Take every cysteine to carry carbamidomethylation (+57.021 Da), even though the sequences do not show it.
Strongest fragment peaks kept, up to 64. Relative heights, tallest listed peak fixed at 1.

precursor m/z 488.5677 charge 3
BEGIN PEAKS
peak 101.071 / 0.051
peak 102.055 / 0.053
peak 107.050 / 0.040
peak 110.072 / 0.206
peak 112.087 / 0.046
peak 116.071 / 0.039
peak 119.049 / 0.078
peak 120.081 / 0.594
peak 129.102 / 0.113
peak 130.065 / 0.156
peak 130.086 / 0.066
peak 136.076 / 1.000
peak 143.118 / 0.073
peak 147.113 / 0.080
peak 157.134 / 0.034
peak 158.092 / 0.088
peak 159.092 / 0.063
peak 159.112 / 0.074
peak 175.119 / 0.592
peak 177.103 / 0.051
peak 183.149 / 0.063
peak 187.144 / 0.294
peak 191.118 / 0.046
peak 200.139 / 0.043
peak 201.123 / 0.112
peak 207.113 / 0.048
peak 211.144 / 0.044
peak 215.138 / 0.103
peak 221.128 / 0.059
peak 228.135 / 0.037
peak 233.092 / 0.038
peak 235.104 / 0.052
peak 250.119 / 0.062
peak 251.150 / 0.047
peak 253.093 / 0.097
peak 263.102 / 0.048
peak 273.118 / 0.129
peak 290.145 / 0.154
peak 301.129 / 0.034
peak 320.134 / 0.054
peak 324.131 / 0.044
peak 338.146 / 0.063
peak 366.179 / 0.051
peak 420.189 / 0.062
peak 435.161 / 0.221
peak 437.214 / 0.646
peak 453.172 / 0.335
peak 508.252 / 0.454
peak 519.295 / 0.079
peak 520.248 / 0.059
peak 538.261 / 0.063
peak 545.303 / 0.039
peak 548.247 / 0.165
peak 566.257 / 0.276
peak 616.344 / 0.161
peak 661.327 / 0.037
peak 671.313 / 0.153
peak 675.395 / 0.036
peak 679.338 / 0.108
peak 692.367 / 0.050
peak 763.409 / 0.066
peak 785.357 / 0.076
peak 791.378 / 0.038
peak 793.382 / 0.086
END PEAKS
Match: EAHDILNYAFDR, probability 99%
Modified residues: none | Calculated mass: 1462.6841 Da | Error: -1.9 ppm | Matched intensity: 71% | Bonds covered: 9 of 11 | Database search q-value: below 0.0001 | Organism: Glycine max
Fragment matches:
175.12	y1+
290.15	y2+
437.21	y3+
508.25	y4+
671.31	y5+
785.36	y6+
338.15	b3+
453.17	b4+
566.26	b5+
679.34	b6+
793.38	b7+
158.09	y1-NH3+
273.12	y2-NH3+
420.19	y3-NH3+
320.13	b3-H2O+
435.16	b4-H2O+
548.25	b5-H2O+
661.33	b6-H2O+
102.06	a1+
538.26	a5+
200.14	int LN-CO
228.14	int LN
253.09	int HD
263.10	int FD
324.13	int AHD
366.18	int HDI
110.07	H immonium
112.09	R-NH3 immonium
120.08	F immonium
136.08	Y immonium

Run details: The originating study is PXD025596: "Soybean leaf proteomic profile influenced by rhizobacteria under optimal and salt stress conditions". Species: Glycine max. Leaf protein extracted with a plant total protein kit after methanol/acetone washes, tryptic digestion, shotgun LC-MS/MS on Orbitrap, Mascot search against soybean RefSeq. Sample conditions: material: leaf; setting: growth chamber, vermiculite; time: 28 days after planting. Digestion was done with trypsin. Tandem mass spectra were obtained on Q Exactive HF.